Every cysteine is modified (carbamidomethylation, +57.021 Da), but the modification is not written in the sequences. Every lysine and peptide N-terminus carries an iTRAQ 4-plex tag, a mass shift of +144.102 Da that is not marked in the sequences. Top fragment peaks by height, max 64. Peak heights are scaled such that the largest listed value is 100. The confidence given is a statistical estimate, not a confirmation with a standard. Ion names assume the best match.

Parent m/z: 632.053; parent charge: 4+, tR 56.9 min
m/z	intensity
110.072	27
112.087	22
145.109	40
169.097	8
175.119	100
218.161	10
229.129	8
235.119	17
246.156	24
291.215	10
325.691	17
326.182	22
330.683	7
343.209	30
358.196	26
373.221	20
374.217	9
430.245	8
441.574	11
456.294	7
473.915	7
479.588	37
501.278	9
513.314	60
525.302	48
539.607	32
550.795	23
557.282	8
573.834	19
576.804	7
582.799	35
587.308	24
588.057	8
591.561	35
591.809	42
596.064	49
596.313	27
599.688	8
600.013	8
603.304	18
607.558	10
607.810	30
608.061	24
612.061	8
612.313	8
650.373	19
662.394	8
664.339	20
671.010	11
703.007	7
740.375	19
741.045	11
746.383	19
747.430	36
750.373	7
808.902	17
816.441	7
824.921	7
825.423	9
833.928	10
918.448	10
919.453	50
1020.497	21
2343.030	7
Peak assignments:
mz,ion
175.119,y1
246.156,y2
343.209,y3
456.294,y4
513.314,y5
650.373,y6
325.691,y6^2
747.430,y7
374.217,y7^2
373.221,b2
430.245,b3
358.196,b5^2
229.129,y2-NH3
326.182,y3-NH3
816.441,y8-H3PO4
607.558,precursor-H3PO4^4
110.072,imm H
112.087,imm R-NH3
145.109,whole tag
Peptide call: LDGERPGPNRNNM[Oxidation]S[Phospho]PHGIPAR
P(correct): 0.99
Other candidates: none close
Modified residues: oxidation on M13 and phosphorylation on S14
Monoisotopic mass: 2524.1876 Da
Matched intensity: 38%
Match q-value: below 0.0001
Organism: Mus musculus

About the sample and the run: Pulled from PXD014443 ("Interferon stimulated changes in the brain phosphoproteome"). The origin of the sample is Mus musculus. Conditions of this sample: material: primary astrocytes; extract: singly phosphorylated peptides; fraction: 2. Protease: trypsin. Recorded on Q Exactive.